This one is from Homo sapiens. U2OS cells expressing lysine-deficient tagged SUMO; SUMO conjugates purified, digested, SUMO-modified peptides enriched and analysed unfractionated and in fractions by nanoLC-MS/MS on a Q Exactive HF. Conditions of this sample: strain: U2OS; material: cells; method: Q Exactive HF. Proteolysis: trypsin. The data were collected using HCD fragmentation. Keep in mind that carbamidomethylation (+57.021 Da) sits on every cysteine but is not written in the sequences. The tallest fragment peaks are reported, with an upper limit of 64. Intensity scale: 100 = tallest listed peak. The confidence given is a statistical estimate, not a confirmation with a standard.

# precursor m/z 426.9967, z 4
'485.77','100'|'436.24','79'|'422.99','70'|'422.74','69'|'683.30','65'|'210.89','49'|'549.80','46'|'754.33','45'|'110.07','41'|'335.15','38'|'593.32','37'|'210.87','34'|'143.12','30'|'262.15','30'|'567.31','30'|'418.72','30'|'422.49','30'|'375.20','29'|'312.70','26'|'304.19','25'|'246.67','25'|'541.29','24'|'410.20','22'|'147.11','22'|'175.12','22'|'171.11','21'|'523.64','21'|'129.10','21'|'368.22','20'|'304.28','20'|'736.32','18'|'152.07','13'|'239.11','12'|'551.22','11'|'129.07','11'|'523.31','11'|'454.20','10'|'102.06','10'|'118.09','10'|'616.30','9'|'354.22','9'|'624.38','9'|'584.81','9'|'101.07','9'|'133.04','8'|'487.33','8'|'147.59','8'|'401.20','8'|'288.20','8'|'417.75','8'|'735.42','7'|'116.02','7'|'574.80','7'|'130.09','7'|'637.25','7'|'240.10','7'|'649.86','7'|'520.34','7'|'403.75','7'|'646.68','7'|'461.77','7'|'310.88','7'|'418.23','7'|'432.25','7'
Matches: {"HRLLSQVVRPQESR": "99%"}
Modified residues: none; Elemental formula: C72H125N27O21; Theoretical neutral mass: 1703.9543 Da; Explained intensity: 48%; Bonds covered: 10 of 13; Organism: Homo sapiens; Neutral mass: 1703.958 Da
Explained peaks: 175.12 y_1, 262.15 y_2, 616.30 y_5, 436.24 y_7^2, 485.77 y_8^2, 549.80 y_9^2, 593.32 y_10^2, 649.86 y_11^2, 523.31 y_13^3, 147.59 b_2^2, 520.34 b_4, 304.19 b_5^2, 735.42 b_6, 368.22 b_6^2, 417.75 b_7^2, 541.29 y_9-NH3^2, 584.81 y_10-NH3^2, 422.49 p-H2O^4, 422.74 p-NH3^4, 101.07 immonium Q, 102.06 immonium E, 110.07 immonium H, 422.99 p-NH3^4 13C